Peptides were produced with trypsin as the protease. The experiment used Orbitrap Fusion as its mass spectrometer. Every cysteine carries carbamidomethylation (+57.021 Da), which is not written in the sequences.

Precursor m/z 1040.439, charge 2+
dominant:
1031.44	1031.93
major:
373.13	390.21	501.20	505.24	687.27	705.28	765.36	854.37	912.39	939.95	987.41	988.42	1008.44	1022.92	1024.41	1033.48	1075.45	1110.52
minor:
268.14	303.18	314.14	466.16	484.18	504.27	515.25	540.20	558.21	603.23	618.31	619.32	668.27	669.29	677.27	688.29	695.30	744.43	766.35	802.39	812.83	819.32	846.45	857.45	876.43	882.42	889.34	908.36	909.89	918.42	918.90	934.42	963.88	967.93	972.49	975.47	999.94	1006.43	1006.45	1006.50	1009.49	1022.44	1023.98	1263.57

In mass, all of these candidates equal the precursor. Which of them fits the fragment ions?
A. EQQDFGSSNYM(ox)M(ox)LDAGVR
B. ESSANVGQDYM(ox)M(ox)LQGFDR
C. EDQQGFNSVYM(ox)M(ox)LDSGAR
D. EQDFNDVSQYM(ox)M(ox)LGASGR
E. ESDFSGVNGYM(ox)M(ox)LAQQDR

Candidate C.

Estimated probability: 99%
Ions assigned:
303.18 y3
314.14 int(QQG)
373.13 b3
390.21 y4
501.20 b4
505.24 y5
540.20 b5-18
558.21 b5
687.27 b6-18
688.29 y12(2+)
705.28 b6
765.36 y7
819.32 b7
854.37 y15(2+)
889.34 b8-17
909.89 y16-17(2+)
912.39 y8
918.42 y16(2+)
987.41 b9-18
1008.44 precursor-64(2+)
1031.44 precursor-18(2+)
1031.93 precursor-17(2+)
1075.45 y9
1110.52 y10-64